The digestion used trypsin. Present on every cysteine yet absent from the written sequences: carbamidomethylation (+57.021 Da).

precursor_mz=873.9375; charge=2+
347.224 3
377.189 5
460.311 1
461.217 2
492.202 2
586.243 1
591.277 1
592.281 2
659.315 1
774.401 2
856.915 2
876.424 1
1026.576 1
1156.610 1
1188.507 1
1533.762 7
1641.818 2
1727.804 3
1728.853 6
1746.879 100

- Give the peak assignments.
  y3 at 347.224, y4 at 460.311, b4 at 492.202, b10-NH3 2+ at 586.243, b5 at 591.277, y10 at 1156.610, b10 at 1188.507, y13 at 1533.762, precursor at 1746.879

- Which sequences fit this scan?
  1) NVYDVMNHNTVIVTK (99%)